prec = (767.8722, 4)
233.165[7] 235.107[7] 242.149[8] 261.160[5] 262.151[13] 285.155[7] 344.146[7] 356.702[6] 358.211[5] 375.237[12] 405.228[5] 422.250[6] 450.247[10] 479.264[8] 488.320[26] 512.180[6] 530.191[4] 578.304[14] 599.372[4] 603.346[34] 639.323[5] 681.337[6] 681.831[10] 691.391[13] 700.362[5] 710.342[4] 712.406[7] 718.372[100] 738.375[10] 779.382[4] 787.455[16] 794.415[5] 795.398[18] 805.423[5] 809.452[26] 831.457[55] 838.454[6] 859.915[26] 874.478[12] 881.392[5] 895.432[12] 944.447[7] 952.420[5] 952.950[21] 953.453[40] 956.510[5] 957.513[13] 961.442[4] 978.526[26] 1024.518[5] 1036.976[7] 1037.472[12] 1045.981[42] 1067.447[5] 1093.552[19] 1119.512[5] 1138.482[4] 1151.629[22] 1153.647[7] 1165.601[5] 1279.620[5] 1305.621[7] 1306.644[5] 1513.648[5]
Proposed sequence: AVAAHQLFDASGHGLNEADADFLDDLLSR (almost certain, 99%)
Modified residues: none | Precursor error: -1.3 ppm | Matched intensity: 74% | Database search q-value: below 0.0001 | Protein's organism: Homo sapiens | Order not shown by the fragments: A1-A3, A4-H5, D9-A10, S11-H13, S28-R29
Assigned peaks: y2 262.151, y3 375.237, y4 488.320, y5 603.346, y6 718.372, y7 831.457, y8 978.526, y9 1093.552, y11 1279.620, b3 242.149, b5 450.247, b6 578.304, b7 691.391, b8 838.454, b10 1024.518, b13 1305.621, b14^2 681.831, b15^2 738.375, b16^2 795.398, b17^2 859.915, b18^2 895.432, b19^2 952.950, b21^2 1045.981, b22^2 1119.512, y3-NH3 358.211, y6-H2O 700.362, b19-NH3^2 944.447, b21-H2O^2 1036.976, b21-NH3^2 1037.472, a5 422.250, int LF-CO 233.165, int LF 261.160, int GLN 285.155, int LDD 344.146, b19^2+i 953.453

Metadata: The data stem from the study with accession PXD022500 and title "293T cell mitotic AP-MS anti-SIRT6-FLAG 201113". The sample analysed here came from Homo sapiens. Paclitaxel-arrested 293T cells lysed, anti-FLAG immunoprecipitation, SDS-PAGE, in-gel tryptic digestion; nano-LC C18 120 min gradient, Q Exactive HF-X DDA, ion trap CID MS/MS; Sequest HT/Proteome Discoverer and SAINT scoring. The sample: strain: HEK293T; material: cells; treatment: paclitaxel (mitotic arrest); time: mitosis; medium: DMEM with 10% fetal bovine serum; extract: anti-FLAG immunoprecipitation, in-gel digest. Digest: trypsin. How were the ions fragmented? By HCD.